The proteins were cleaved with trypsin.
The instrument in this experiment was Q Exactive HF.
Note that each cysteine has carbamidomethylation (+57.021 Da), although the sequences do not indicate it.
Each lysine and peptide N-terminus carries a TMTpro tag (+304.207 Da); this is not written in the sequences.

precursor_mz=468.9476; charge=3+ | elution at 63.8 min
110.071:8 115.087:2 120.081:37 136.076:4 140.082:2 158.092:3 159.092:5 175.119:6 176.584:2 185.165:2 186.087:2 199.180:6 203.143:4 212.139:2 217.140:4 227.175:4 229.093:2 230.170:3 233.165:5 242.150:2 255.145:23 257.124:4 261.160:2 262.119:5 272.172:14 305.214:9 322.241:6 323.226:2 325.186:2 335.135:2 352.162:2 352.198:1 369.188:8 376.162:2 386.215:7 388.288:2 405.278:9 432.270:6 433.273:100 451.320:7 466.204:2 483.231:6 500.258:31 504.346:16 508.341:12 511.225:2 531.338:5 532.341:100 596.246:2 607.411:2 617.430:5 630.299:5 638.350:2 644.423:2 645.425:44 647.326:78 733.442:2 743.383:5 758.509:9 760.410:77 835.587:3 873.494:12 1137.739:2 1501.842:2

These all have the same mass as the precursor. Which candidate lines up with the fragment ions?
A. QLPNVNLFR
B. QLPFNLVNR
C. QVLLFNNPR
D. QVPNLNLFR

C; QVLLFNNPR. Count the b and y ions that match: 2 for A, 2 for B, 11 for C and 4 for D.

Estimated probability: 99%
Matched peaks: 175.12 y_1 | 272.17 y_2 | 386.22 y_3 | 500.26 y_4 | 647.33 y_5 | 760.41 y_6 | 873.49 y_7 | 433.27 b_1 | 532.34 b_2 | 645.43 b_3 | 758.51 b_4 | 158.09 y_1-NH3 | 255.15 y_2-NH3 | 369.19 y_3-NH3 | 483.23 y_4-NH3 | 630.30 y_5-NH3 | 743.38 y_6-NH3 | 405.28 a_1 | 504.35 a_2 | 617.43 a_3 | 199.18 internal LL-CO | 227.18 internal LL | 229.09 internal NN | 233.17 internal LF-CO | 261.16 internal LF | 262.12 internal FN | 376.16 internal FNN | 120.08 immonium F | 305.21 tag ion